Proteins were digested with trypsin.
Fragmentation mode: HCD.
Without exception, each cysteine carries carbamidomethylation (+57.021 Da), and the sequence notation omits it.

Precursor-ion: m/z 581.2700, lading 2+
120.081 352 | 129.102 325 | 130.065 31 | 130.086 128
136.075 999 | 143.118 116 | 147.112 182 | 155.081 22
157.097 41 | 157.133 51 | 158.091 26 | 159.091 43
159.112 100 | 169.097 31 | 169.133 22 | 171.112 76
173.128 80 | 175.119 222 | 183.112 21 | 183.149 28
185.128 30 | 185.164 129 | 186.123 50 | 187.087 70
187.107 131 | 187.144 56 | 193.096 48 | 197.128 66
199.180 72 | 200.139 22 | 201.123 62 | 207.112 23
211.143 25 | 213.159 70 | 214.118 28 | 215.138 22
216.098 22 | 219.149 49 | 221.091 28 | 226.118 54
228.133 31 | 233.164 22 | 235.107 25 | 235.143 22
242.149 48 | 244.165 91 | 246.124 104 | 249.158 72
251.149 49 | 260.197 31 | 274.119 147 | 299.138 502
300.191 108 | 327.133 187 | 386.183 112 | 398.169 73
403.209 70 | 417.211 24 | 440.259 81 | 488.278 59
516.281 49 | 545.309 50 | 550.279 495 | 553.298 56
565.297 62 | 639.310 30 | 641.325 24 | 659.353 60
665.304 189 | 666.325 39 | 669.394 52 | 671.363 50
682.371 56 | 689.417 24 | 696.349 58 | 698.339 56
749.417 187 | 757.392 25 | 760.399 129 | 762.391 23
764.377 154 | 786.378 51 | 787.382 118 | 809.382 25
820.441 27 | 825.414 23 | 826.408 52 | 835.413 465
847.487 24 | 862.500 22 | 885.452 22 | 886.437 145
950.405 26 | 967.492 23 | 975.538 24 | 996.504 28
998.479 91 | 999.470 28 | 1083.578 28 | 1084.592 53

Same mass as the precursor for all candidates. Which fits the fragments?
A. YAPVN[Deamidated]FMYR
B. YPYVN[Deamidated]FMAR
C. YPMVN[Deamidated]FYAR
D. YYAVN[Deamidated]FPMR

Pick D, YYAVN[Deamidated]FPMR.

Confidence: confident, 99%
Identified fragments: 175.119 y1; 403.209 y3; 550.279 y4; 665.304 y5; 764.377 y6; 835.413 y7; 998.479 y8; 327.133 b2; 398.169 b3; 158.091 y1-NH3; 386.183 y3-NH3; 299.138 a2; 143.118 internal-AV-CO; 171.112 internal-AV; 207.112 internal-YA-CO; 235.107 internal-YA; 120.081 imm. F; 136.075 imm. Y